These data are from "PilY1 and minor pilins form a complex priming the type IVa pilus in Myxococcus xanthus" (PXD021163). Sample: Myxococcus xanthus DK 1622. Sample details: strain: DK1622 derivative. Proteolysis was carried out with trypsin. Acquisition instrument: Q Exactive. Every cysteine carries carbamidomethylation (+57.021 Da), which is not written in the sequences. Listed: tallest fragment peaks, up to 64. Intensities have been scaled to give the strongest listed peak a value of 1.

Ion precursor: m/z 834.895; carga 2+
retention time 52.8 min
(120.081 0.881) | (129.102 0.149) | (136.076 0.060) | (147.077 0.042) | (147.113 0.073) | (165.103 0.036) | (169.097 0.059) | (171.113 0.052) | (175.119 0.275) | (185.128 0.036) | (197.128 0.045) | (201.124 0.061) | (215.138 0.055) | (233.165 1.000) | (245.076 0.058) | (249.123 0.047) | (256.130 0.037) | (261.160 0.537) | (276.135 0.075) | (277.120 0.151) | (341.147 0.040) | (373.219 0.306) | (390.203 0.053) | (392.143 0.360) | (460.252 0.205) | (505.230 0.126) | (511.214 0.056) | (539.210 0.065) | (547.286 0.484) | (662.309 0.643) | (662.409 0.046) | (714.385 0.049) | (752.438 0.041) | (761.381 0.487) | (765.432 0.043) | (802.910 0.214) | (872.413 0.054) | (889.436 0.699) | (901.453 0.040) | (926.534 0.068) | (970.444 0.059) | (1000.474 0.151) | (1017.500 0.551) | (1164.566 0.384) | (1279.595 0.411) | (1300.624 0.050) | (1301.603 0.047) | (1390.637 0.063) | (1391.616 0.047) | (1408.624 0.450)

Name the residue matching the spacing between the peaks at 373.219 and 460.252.
The spacing of 87.033 matches serine (S), whose residue mass is 87.032.

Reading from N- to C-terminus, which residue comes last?
R, arginine.

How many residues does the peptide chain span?
Residue count: 14.

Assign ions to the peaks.
175.119 (y1), 373.219 (y3), 460.252 (y4), 547.286 (y5), 662.309 (y6), 761.381 (y7), 889.436 (y8), 1017.500 (y9), 1164.566 (y10), 1279.595 (y11), 1408.624 (y12), 261.160 (b2), 390.203 (b3), 505.230 (b4), 872.413 (y8-NH3), 1000.474 (y9-NH3), 1390.637 (y12-H2O), 1391.616 (y12-NH3), 233.165 (a2), 245.076 (ED internal), 249.123 (FE-CO internal), 276.135 (FQ internal), 277.120 (FE internal), 392.143 (FED internal), 539.210 (FEDF internal), 120.081 (imm(F))

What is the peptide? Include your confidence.
IFEDFQQVDSSPTR
Confidence: very high, 99%
Other candidates: none

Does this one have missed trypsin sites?
No missed cleavages.